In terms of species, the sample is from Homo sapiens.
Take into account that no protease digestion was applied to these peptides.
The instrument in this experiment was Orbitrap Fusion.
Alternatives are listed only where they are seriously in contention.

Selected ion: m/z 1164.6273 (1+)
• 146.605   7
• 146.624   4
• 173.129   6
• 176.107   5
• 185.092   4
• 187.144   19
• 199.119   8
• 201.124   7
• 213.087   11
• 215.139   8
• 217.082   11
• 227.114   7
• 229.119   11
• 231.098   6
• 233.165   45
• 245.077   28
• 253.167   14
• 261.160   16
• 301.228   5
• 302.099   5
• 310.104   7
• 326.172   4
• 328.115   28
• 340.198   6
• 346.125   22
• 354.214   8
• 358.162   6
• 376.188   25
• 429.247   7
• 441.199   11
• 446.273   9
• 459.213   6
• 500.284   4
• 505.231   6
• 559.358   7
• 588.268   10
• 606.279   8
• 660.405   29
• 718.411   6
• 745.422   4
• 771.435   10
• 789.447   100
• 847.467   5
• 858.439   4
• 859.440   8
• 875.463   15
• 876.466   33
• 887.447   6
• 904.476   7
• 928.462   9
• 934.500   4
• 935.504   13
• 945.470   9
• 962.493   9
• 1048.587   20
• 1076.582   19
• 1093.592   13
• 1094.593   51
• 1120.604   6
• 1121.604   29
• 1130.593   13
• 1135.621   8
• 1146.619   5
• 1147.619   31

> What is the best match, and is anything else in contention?
FLDETLRSLA (confidence 99%)

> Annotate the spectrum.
[(789.45, "y7"), (233.17, "a2"), (660.41, "y6"), (245.08, "int DE"), (328.12, "int DET-H2O"), (376.19, "b3"), (346.13, "int DET"), (187.14, "int TL-CO"), (261.16, "b2"), (875.46, "b7"), (217.08, "int DE-CO"), (213.09, "int ET-H2O"), (229.12, "int LD"), (771.44, "y7-H2O"), (588.27, "b5-H2O"), (446.27, "y4"), (962.49, "b8"), (945.47, "b8-NH3"), (215.14, "int TL"), (606.28, "b5"), (904.48, "y8"), (559.36, "y5"), (201.12, "int SL"), (887.45, "y8-NH3"), (231.10, "int ET"), (173.13, "int SL-CO"), (505.23, "b4"), (459.21, "int LDET"), (358.16, "int LDE"), (847.47, "a7"), (1146.62, "prec-H2O"), (500.28, "int ETLR"), (934.50, "a8"), (858.44, "b7-NH3")]